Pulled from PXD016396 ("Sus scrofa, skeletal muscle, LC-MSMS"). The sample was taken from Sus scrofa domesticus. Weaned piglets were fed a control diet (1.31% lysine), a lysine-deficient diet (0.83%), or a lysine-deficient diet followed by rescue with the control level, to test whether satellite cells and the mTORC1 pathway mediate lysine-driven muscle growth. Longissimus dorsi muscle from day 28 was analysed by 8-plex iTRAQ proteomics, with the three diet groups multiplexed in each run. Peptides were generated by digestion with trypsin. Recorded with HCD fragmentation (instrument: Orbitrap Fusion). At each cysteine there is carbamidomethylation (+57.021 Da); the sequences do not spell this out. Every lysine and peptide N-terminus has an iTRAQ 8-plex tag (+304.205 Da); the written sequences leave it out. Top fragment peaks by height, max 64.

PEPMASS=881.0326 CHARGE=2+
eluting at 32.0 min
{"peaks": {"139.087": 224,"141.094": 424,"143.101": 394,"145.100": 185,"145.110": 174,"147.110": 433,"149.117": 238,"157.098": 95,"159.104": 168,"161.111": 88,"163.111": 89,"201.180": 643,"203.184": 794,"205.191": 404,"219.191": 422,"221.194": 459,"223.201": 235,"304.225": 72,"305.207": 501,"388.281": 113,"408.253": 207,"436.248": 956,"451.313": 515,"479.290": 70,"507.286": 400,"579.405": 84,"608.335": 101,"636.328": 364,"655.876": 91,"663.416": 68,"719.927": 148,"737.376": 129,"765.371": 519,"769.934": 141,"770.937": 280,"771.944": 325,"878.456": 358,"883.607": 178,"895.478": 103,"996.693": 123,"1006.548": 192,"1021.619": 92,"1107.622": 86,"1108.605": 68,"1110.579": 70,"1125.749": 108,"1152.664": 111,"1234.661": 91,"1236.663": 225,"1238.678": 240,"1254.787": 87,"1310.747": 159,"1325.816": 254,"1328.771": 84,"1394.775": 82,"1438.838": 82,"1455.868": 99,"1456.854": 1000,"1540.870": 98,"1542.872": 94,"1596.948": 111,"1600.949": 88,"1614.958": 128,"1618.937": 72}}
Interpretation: MAEELKK, 0.99
Modified residues: only the fixed ones
Formula: C57[13C]21H137N18[15N]3O21S
Theoretical neutral mass: 1760.0634 Da
Mass error: -7.2 ppm
Intensity explained: 35%
Bond coverage: 6 of 6
Measured neutral mass: 1760.051 Da
Specificity: one end was not made by the enzyme
Order not fixed by the main ion series: none
Assigned peaks:
436.248: b1+
765.371: b4+
451.313: y1+
305.207: cleaved tag
507.286: b2+
636.328: b3+
878.456: b5+
1325.816: y6+
408.253: a1+
883.607: y2+
1310.747: b6+
737.376: a4+
996.693: y3+
1125.749: y4+
608.335: a3+
655.876: b6++
1254.787: y5+
479.290: a2+
663.416: y6++